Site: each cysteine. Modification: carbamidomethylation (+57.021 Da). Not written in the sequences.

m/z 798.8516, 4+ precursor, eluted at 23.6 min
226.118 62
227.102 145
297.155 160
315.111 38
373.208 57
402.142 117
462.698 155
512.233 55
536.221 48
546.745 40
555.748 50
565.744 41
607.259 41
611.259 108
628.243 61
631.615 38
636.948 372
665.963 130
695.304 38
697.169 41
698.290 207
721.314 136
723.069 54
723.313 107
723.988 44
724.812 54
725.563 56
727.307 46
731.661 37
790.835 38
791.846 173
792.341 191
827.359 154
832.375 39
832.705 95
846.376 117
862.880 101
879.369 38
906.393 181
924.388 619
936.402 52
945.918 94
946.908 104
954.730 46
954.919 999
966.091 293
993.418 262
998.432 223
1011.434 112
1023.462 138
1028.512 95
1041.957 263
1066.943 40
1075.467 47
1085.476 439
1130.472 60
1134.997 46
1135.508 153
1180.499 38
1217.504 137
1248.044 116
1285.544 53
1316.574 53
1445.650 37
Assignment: APQPGCSPEVSSSPSAAHEVSHGGSANACNSR
Assignment confidence: 0.90
Could also be: PAQPGCSPEVSSSPSAAHEVSHGGSANACNSR - 0.05
Mods: only the fixed ones; Monoisotopic mass: 3191.3745 Da; Error: +0.9 ppm; Cleavages seen: 23 of 31; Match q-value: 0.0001; Measured neutral mass: 3191.377 Da
Fragment annotation for the first candidate: 226.12 internal PQ, 227.10 internal PE, 297.16 b3, 315.11 internal PGC, 402.14 internal PGCS, 536.22 y4, 565.74 y11 2+, 607.26 y5, 611.26 b6, 628.24 internal PGCSPE, 636.95 y19 3+, 665.96 y20 3+, 698.29 b7, 721.31 y6, 723.31 y14 2+, 723.99 y22 3+, 724.81 y29 4+, 791.85 y15 2+, 792.34 y7, 827.36 y16 2+, 832.38 y25 3+, 832.71 y25 3+ M+1, 862.88 y17 2+, 879.37 y8, 906.39 y18 2+, 924.39 b9, 936.40 y9, 945.92 y19-H2O 2+, 954.92 y19 2+, 966.09 y29 3+, 993.42 y10, 998.43 y20 2+, 1023.46 b10, 1041.96 y21 2+, 1085.48 y22 2+, 1130.47 y11, 1135.00 y23 2+, 1180.50 b12-NH3, 1217.50 y12, 1248.04 y25 2+, 1316.57 y13

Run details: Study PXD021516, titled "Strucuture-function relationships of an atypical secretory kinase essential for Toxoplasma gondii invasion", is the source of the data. The sample is from Toxoplasma gondii GT1. The protein sample was treated with trypsin for digestion. Instrument = Q Exactive Plus.